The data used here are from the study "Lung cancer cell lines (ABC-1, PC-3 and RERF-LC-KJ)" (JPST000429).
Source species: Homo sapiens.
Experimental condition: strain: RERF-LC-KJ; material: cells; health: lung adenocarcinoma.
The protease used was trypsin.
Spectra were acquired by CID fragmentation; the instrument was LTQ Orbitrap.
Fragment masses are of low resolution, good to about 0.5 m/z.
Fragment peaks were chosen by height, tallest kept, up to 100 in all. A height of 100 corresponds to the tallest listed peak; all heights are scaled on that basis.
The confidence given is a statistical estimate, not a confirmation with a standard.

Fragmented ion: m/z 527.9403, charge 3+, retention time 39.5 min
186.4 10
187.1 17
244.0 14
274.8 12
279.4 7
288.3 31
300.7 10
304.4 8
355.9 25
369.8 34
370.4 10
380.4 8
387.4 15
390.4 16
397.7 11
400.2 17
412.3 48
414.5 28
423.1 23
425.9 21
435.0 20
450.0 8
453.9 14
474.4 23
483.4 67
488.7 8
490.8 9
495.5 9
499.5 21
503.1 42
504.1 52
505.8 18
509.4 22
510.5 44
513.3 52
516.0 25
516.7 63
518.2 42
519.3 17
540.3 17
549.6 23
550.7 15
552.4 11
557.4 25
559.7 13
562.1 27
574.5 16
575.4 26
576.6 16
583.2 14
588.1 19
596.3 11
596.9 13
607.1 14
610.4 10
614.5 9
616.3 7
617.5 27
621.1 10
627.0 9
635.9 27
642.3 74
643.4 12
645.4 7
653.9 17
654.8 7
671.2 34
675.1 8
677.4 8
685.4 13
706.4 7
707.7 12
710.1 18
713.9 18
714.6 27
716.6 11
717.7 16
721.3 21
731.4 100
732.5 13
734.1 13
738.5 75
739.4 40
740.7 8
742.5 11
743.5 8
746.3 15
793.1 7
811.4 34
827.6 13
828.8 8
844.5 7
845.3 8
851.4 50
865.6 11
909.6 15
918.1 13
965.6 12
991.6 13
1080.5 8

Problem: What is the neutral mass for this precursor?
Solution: Taking the proton mass 1.00728 off the m/z and then multiplying by 3 gives 1580.799 Da.

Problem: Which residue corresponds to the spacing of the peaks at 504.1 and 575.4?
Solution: The match is alanine (A): gap 71.3, residue mass 71.0.

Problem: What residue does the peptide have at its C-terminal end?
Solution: Arginine (R).

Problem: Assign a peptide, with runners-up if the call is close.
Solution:
- FNSKYNPVGASELR (confidence 98%)

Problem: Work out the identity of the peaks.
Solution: 288.3: y2 | 504.1: y4 | 575.4: y5 | 583.2: b11^2 | 617.5: y11^2 | 731.4: y7 | 732.5: y7 13C | 851.4: b7

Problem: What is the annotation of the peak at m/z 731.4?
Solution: mz=731.4; ion=y7; description=the last 7 residues (VGASELR), charge 1+

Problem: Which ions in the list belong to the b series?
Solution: b7 and b11.